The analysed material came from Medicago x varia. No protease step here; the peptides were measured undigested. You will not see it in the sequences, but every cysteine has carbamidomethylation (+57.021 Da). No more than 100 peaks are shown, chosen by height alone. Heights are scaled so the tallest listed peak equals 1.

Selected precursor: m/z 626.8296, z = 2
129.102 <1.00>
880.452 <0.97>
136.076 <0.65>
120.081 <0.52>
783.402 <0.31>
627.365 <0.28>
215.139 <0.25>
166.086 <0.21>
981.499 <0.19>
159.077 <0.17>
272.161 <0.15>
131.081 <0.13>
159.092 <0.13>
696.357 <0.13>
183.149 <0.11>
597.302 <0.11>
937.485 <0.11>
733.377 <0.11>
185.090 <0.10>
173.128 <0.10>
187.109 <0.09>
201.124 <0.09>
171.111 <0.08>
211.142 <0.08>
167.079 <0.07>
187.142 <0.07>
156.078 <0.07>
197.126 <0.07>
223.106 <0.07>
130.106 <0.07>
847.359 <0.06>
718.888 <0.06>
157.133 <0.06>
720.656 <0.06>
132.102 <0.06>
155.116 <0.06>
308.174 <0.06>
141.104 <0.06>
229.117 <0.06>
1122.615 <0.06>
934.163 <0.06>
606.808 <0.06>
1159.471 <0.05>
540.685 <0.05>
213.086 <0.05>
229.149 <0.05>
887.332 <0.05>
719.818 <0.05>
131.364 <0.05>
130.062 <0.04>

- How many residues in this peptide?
  12 residues.

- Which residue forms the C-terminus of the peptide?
  Phenylalanine, i.e. F.

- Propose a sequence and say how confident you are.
  - SAITPSVSRTSF - 99%

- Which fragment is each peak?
  imm(F) (120.081), a2 (131.081), b2 (159.077), y1 (166.086), b3 (272.161), y5 (597.302), y7 (783.402), y8 (880.452), y9 (981.499)

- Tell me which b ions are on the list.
  b2 and b3.

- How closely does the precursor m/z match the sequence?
  Taking 626.8302 as the calculated m/z, the error equals -1.0 ppm.

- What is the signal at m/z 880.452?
  The peak at m/z 880.452 belongs to y8, i.e. the last 8 residues (PSVSRTSF), charge 1+.

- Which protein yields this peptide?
  Keratin, type II cytoskeletal 5 (KRT5, P13647, Homo sapiens), residues 21 to 32.